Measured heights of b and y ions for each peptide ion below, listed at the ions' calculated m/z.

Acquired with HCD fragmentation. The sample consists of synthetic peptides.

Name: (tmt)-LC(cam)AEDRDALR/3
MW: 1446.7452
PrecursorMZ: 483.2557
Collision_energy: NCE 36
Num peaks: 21
175.119 73 y1
288.203 7 y2
315.688 72 y5^2+
343.254 27 b1
359.240 55 y3
373.201 100 y6^2+
437.723 2 y7^2+
473.241 6 y8^2+
474.267 38 y4
487.750 10 b6^2+
503.285 42 b2
545.263 82 b7^2+
553.256 23 y9^2+
574.322 37 b3
580.782 51 b8^2+
630.368 4 y5
637.324 36 b9^2+
703.365 39 b4
818.392 22 b5
1089.520 4 b7
1160.557 2 b8

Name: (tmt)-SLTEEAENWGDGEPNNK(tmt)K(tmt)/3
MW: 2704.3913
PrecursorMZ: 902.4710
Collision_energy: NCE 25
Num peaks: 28
317.202 4 b1
376.276 14 y1
424.292 2 y3^2+
430.286 6 b2
529.840 65 y5^2+
531.334 3 b3
594.361 5 y6^2+
622.872 100 y7^2+
660.377 7 b4
680.385 6 y8^2+
708.896 11 y9^2+
733.534 3 y2
789.419 7 b5
801.936 6 y10^2+
858.957 12 y11^2+
860.456 9 b6
958.997 8 y13^2+
989.499 12 b7
1023.518 7 y14^2+
1058.672 19 y5
1088.040 5 y15^2+
1103.542 12 b8
1138.563 7 y16^2+
1165.569 5 b17^2+
1289.621 5 b9
1416.785 3 y9
1461.670 28 b11
1647.734 12 b13

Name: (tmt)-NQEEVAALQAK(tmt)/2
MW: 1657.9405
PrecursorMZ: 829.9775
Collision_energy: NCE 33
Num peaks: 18
344.213 78 b1
376.276 100 y1
447.313 88 y2
472.272 46 b2
575.371 66 y3
601.314 46 b3
688.456 45 y4
730.357 77 b4
759.493 45 y5
900.462 49 b6
929.598 23 y7
971.500 50 b7
1058.641 18 y8
1084.584 27 b8
1187.683 12 y9
1212.642 19 b9
1283.679 8 b10
1315.742 7 y10

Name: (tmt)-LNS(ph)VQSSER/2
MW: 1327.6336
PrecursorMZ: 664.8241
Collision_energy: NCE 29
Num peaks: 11
175.119 100 y1
304.162 14 y2
343.254 48 b1
391.194 24 y3
457.297 29 b2
478.226 39 y4
606.284 37 y5
705.353 75 y6
851.423 27 b5
986.394 9 y8
1154.529 11 b8

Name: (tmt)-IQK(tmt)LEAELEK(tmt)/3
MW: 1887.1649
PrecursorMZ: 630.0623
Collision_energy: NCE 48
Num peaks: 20
343.254 86 b1
376.276 100 y1
414.789 37 b3^2+
471.313 67 b2
505.318 47 y2
535.852 55 b5^2+
571.371 17 b6^2+
618.402 36 y3
635.892 35 b7^2+
692.434 6 b8^2+
709.437 5 y8^2+
747.445 21 y4
773.466 6 y9^2+
818.482 21 y5
828.571 8 b3
941.655 5 b4
947.525 14 y6
1060.609 9 y7
1070.697 6 b5
1141.734 3 b6

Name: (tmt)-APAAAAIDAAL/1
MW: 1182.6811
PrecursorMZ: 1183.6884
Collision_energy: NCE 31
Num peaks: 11
301.207 95 b1
398.260 7 b2
469.297 33 b3
540.334 59 b4
611.371 78 b5
682.409 100 b6
795.493 45 b7
883.488 11 y10
910.520 82 b8
981.557 38 b9
1052.594 29 b10

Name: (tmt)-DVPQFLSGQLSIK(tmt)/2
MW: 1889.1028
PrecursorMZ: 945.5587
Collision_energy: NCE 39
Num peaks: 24
345.197 100 b1
376.276 40 y1
444.266 59 b2
489.360 15 y2
541.318 5 b3
576.392 25 y3
669.377 16 b4
689.476 14 y4
723.930 2 y11^2+
816.445 16 b5
817.534 3 y5
874.556 12 y6
929.529 9 b6
961.588 18 y7
1016.561 5 b7
1073.583 2 b8
1074.672 10 y8
1201.641 6 b9
1221.740 8 y9
1314.725 3 b10
1349.799 2 y10
1401.758 3 b11
1446.852 16 y11
1545.920 1 y12

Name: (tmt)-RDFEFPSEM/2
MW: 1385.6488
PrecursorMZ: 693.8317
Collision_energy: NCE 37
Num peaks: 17
150.058 20 y1
279.101 7 y2
366.133 8 y3
386.271 9 b1
389.208 80 b4^2+
462.742 54 b5^2+
463.186 32 y4
501.298 22 b2
511.269 64 b6^2+
554.785 41 b7^2+
619.306 40 b8^2+
648.367 11 b3
777.409 100 b4
924.478 62 b5
1021.530 2 b6
1108.562 11 b7
1237.605 6 b8

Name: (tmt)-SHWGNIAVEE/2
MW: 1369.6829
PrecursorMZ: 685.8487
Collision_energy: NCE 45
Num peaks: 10
148.060 5 y1
317.202 15 b1
406.206 100 b5^2+
454.261 80 b2
462.748 8 b6^2+
498.267 2 b7^2+
640.340 6 b3
697.362 8 b4
811.405 20 b5
924.489 2 b6

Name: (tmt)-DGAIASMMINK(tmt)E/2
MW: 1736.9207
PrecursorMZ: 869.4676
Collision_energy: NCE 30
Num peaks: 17
345.197 89 b1
402.219 17 b2
473.256 53 b3
505.318 27 y2
586.340 70 b4
619.361 40 y3
657.377 47 b5
732.445 27 y4
744.409 34 b6
795.941 100 b11^2+
863.486 28 y5
994.526 27 y6
1006.490 24 b8
1081.558 46 y7
1119.574 18 b9
1152.595 60 y8
1393.738 26 y11

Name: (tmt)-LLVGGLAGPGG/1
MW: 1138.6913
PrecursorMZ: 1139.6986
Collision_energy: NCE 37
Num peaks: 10
230.114 15 y3
287.135 8 y4
343.254 82 b1
456.338 100 b2
555.407 46 b3
612.428 34 b4
669.450 86 b5
782.534 52 b6
853.571 28 b7
910.592 16 b8

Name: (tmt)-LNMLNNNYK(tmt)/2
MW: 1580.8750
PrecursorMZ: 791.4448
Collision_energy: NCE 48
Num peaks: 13
343.254 55 b1
376.276 29 y1
384.216 1 y4^2+
457.297 100 b2
539.339 14 y2
588.338 32 b3
653.382 5 y3
701.422 10 b4
767.425 4 y4
815.465 6 b5
881.468 2 y5
929.508 3 b6
1043.551 2 b7

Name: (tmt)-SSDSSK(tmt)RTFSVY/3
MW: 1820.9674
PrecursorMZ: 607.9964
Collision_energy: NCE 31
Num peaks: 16
182.081 9 y1
281.150 3 y2
317.202 3 b1
404.234 1 b2
519.261 56 b3
525.795 8 b6^2+
565.332 2 y7^2+
603.846 4 b7^2+
606.293 2 b4
652.364 100 y9^2+
693.325 3 b5
709.878 2 y10^2+
727.904 2 b9^2+
753.393 8 y11^2+
771.420 4 b10^2+
820.954 2 b11^2+

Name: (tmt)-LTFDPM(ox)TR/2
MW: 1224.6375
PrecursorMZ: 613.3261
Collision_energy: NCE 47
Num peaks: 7
175.119 100 y1
276.167 36 y2
343.254 62 b1
444.302 54 b2
520.255 10 y4
591.370 21 b3
706.397 77 b4